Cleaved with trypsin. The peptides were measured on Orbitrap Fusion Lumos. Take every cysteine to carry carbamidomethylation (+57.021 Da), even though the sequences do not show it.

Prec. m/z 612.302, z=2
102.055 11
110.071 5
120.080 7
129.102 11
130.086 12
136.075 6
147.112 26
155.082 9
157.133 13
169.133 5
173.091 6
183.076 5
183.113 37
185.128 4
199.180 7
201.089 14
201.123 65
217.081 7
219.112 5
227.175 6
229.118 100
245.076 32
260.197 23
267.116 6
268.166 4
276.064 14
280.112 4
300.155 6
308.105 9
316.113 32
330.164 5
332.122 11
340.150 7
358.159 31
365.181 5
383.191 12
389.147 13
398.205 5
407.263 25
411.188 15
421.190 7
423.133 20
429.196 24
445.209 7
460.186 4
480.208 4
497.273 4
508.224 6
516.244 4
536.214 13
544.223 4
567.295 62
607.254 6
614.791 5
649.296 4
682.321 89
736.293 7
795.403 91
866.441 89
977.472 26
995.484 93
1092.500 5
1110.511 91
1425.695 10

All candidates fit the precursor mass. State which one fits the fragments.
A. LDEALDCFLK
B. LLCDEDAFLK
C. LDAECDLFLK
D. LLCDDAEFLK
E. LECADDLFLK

A. Series b and y, matched ions: 13 for A, 5 for B, 10 for C, 5 for D and 4 for E.

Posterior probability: 99%
Assignments:
102.055: imm. E
120.080: imm. F
129.102: y1-H2O+
130.086: y1-NH3+
147.112: y1+
157.133: int. AL-CO
185.128: int. AL
201.123: a2+
217.081: int. DE-CO
229.118: b2+
245.076: int. DE
260.197: y2+
276.064: int. DC
280.112: int. CF-CO
300.155: int. ALD
308.105: int. CF
316.113: int. DEA
330.164: a3+
340.150: b3-H2O+
358.159: b3+
389.147: int. LDC
398.205: y6++
407.263: y3+
411.188: b4-H2O+
421.190: int. CFL
423.133: int. DCF
429.196: b4+
460.186: int. ALDC
536.214: int. LDCF
567.295: y4+
682.321: y5+
795.403: y6+
866.441: y7+
977.472: y8-H2O+
995.484: y8+
1092.500: y9-H2O+
1110.511: y9+